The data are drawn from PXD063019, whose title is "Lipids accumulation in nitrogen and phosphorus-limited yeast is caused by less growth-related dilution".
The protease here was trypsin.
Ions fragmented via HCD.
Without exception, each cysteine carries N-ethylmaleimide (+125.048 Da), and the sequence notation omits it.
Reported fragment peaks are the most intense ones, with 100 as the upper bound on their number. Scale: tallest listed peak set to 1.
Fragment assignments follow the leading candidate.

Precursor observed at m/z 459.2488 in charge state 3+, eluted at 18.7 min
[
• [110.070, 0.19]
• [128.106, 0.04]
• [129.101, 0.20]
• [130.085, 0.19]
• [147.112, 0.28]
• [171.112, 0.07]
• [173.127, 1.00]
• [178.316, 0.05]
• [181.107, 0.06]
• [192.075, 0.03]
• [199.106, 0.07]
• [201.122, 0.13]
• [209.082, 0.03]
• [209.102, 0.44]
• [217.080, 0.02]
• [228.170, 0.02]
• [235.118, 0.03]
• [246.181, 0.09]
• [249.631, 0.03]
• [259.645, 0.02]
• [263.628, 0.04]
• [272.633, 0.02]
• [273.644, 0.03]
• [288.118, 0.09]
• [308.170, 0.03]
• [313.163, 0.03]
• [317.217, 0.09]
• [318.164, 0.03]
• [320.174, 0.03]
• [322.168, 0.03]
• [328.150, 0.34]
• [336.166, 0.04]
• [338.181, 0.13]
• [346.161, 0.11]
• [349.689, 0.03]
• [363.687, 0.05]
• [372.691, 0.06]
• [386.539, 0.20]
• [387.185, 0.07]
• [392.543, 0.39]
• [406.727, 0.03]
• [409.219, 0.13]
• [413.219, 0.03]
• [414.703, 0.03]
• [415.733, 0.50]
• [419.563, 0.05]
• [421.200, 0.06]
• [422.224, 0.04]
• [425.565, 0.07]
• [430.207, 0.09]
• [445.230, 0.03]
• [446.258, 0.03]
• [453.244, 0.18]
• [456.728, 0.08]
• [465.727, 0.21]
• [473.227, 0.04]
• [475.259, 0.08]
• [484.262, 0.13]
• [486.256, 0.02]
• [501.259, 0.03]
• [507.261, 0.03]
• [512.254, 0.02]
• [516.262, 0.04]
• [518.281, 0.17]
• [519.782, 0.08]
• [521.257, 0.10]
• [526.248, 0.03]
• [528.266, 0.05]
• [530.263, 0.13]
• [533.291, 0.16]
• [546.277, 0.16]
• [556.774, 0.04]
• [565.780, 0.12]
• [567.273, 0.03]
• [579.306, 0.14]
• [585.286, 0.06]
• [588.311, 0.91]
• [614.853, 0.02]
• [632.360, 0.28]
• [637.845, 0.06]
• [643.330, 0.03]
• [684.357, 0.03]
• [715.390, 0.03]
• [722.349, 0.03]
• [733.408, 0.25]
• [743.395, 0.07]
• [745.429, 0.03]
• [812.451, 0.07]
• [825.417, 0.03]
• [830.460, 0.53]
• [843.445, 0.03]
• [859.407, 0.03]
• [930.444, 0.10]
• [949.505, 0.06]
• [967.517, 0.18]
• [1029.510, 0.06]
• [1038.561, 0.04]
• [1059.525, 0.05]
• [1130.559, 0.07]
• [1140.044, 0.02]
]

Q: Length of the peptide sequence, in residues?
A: 13 residues.

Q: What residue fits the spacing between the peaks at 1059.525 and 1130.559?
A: Taking the difference yields 71.034, in agreement with alanine (A), residue mass 71.037.

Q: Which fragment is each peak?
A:
m/z 147.112: y1
m/z 246.181: y2
m/z 317.217: y3
m/z 446.258: y4
m/z 533.291: y5
m/z 632.360: y6
m/z 733.408: y7
m/z 830.460: y8
m/z 415.733: y8++
m/z 967.517: y9
m/z 484.262: y9++
m/z 1038.561: y10
m/z 519.782: y10++
m/z 588.311: y11++
m/z 392.543: y11+++
m/z 637.845: y12++
m/z 425.565: y12+++
m/z 201.122: b2
m/z 338.181: b3
m/z 409.219: b4
m/z 546.277: b5
m/z 273.644: b5++
m/z 643.330: b6
m/z 322.168: b6++
m/z 372.691: b7++
m/z 843.445: b8
m/z 422.224: b8++
m/z 1059.525: b10
m/z 530.263: b10++
m/z 1130.559: b11
m/z 565.780: b11++
m/z 129.101: y1-H2O
m/z 130.085: y1-NH3
m/z 228.170: y2-H2O
m/z 516.262: y5-NH3
m/z 308.170: y6-NH3++
m/z 715.390: y7-H2O
m/z 812.451: y8-H2O
m/z 406.727: y8-H2O++
m/z 949.505: y9-H2O
m/z 475.259: y9-H2O++
m/z 579.306: y11-H2O++
m/z 320.174: b3-H2O
m/z 528.266: b5-H2O
m/z 313.163: b6-H2O++
m/z 363.687: b7-H2O++
m/z 413.219: b8-H2O++
m/z 521.257: b10-H2O++
m/z 556.774: b11-H2O++
m/z 173.127: a2
m/z 518.281: a5
m/z 453.244: precursor-H2O+++
m/z 171.112: AV internal
m/z 181.107: HA-CO internal
m/z 199.106: PT internal
m/z 209.102: HA internal
m/z 217.080: SE internal
m/z 235.118: HP internal
m/z 288.118: SEA internal
m/z 336.166: HPT internal
m/z 346.161: HAH internal
m/z 387.185: VSEA internal
m/z 445.230: VHAH internal
m/z 585.286: PTVSEA internal
m/z 110.070: immonium H

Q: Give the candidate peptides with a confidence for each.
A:
1. TVHAHPTVSEAVK	very strong